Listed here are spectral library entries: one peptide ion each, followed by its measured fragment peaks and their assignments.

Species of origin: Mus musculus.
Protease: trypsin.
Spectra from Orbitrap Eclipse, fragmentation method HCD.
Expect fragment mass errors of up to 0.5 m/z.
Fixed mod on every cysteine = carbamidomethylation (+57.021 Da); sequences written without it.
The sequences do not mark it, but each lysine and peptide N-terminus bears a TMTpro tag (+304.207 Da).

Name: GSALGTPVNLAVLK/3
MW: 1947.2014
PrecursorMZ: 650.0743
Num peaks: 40
228.3 9
299.4 9
311.3 59
312.3 10
387.5 16
396.4 12
422.0 10
424.5 12 y5^2
435.9 15 b7-18^2
436.7 10
445.0 11 b7^2
450.3 9
451.5 73 y1
452.4 15 y1 isotope
494.3 11 b8^2
495.0 9
520.4 25 b3
542.4 20
543.1 16
551.8 10
564.5 87 y2
565.6 21 y2 isotope
599.4 11
607.9 35 b10^2
608.7 55
633.6 20 b4
634.7 11
663.6 53 y3
664.7 13 y3 isotope
690.6 30 b5
734.7 39 y4
735.8 19 y4 isotope
747.6 10
763.8 11
773.6 22 b6-18
774.7 9 b6-18 isotope
791.6 100 b6
792.7 51 b6 isotope
987.7 13 b8
988.8 7 b8 isotope
Assignment confidence: 99%

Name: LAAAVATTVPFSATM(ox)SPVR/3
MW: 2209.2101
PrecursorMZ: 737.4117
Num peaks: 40
217.2 11
238.2 15
245.3 8 b2^2
316.4 24 b4^2
366.0 77 b5^2
401.5 36 b6^2
418.4 12 b1
443.0 20
444.9 8
484.7 53
489.5 9 b2
493.3 10
493.9 12
520.1 7
546.9 9
555.1 13 y10^2
560.5 22 b3
631.6 100 b4
632.7 26 b4 isotope
691.9 13
706.5 8 y6
730.6 50 b5
731.8 19
800.7 8
801.8 27 b6
802.8 8 b6 isotope
864.6 14 y8
865.7 9 y8 isotope
884.7 7 b7-18
906.8 10
967.8 8
985.8 14 b8-18
1044.8 93
1045.8 50
1046.8 11
1091.8 21
1092.8 23
1093.8 9
1108.8 71 y10
1109.8 57 y10 isotope
Assignment confidence: 99%

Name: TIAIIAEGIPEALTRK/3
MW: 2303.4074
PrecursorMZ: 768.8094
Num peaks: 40
230.2 15
233.2 9
298.2 9
305.3 15
406.4 23 b1
409.1 20 b5^2
444.7 14 b6^2
451.4 19 y1
519.5 17 b2
560.1 22 y7^2
560.8 19
590.6 34 b3
591.6 16 b3 isotope
645.2 13 y9^2
652.6 8
703.7 35 b4
704.7 21 b4 isotope
770.9 23
801.9 10 y12^2
802.6 10
816.6 12 b5
817.6 16
887.6 10 b6
893.9 15 y14^2
894.7 9
1017.9 10
1073.1 40
1074.0 48 b8
1074.9 41 b8 isotope
1076.2 100
1077.8 9
1102.9 9
1118.9 37 y7
1119.9 51
1121.0 18
1290.0 14
1378.1 13
1382.0 13
1383.1 11
1384.1 14
Assignment confidence: 99%